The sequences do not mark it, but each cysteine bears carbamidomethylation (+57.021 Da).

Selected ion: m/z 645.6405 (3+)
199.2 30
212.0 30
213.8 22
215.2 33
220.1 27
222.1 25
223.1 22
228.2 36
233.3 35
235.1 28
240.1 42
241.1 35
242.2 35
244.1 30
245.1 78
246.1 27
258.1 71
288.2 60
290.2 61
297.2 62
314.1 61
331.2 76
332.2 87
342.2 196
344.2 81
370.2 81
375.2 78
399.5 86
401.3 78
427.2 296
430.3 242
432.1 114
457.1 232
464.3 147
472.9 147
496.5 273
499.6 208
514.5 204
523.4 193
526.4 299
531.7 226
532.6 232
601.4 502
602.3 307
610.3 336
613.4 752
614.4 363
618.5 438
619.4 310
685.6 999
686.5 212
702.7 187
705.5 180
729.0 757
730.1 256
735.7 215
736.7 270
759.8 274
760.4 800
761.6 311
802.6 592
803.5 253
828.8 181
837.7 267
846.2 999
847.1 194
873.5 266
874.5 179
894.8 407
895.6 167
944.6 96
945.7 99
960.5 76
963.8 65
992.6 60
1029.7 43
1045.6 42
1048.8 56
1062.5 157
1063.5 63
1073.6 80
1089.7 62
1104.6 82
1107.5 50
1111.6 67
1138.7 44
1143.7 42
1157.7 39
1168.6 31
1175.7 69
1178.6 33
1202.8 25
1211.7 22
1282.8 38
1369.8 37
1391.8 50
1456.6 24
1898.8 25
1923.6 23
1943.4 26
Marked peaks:
ion	m/z
y12(2+)	685.6
y15(2+)	846.2
y6	760.4
y13(2+)	729.0
y5	613.4
y14(2+)	802.6
y10(2+)	601.4
y16(2+)	894.8
y5 iso1	614.4
y6 iso1	761.6
y4	526.4
y3	427.2
b9(2+)	496.5
y7	873.5
b10(2+)	531.7
b13(2+)	705.5
y7 iso1	874.5
b10	1062.5
y8(2+)	472.9
b8(2+)	432.1
y8	944.6
b3	332.2
y9	1073.6
b2	245.1
b11	1175.7
b10 iso1	1063.5
y2	290.2
b10-NH3	1045.6
b11-H2O	1157.7
y12	1369.8
Proposed peptide: M[+15.9949]PSFSPAQEALFSVHDR, confident, 99%
Mods: oxidation on M1 | Precursor mass error: +0.2 ppm | Cleavages seen: 14 of 16 | Precursor neutral mass: 1933.900 Da | Order taken from the database: P6-A7, D16-R17

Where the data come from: This sample is of Arabidopsis thaliana origin. Digestion was done with trypsin. Mass spectrometer used: LTQ Orbitrap Velos. MS2 resolution: low (0.5 m/z tolerance).